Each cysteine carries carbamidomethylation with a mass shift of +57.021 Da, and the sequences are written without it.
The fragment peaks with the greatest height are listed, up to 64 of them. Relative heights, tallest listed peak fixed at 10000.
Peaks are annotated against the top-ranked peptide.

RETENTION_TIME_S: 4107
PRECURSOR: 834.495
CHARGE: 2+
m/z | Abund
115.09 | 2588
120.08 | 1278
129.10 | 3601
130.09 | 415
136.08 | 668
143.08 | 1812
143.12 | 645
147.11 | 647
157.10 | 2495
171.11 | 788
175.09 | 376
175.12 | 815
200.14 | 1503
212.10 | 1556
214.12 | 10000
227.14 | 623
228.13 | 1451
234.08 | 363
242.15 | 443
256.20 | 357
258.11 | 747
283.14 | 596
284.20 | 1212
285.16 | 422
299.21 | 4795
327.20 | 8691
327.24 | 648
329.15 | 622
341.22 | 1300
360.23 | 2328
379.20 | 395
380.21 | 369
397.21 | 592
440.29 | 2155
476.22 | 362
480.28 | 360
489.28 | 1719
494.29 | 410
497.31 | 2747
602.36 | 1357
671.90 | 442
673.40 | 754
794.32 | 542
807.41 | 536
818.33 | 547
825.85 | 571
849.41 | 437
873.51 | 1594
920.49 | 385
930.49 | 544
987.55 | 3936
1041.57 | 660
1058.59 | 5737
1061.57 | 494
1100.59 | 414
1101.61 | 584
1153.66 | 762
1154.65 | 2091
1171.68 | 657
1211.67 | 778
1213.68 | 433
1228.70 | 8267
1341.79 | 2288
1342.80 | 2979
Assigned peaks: 129.10: a1, 130.09: y1-NH3, 143.12: int. GL-CO, 147.11: y1, 157.10: b1, 171.11: int. GL, 214.12: b2, 242.15: int. GLA, 284.20: int. GLL, 299.21: a3, 327.20: b3, 341.22: int. GLLG, 360.23: y3, 440.29: b4, 489.28: y4, 494.29: y9 2+, 497.31: b5, 602.36: y5, 673.40: y6, 873.51: y8, 987.55: y9, 1041.57: y10-NH3, 1058.59: y10, 1153.66: y11-H2O, 1154.65: y11-NH3, 1171.68: y11, 1211.67: y12-NH3, 1228.70: y12, 1341.79: y13, 1342.80: y13 isotope
Proposed peptides:
* [Carbamyl]-LGLLGLANSLAIEGRK (99%)
Calculated mass: 1666.9730 Da | Explained intensity: 76% | Source protein: Peroxisomal multifunctional enzyme type 2 (HSD17B4, P51659) | Position in protein: 169-184 | Species: Homo sapiens | Neutral mass: 1666.975 Da | Residues the ladder does not order: S9-L10, G14-R15

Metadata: The material is from Homo sapiens. The sample: material: lung tissue; clinical group: lung squamous cell carcinoma tumor; method: label-free LC-MS/MS, Q Exactive, basic reversed-phase fractionation; fraction: bRPLC fraction 02. Cleaved with trypsin. MS2 fragmentation method: HCD.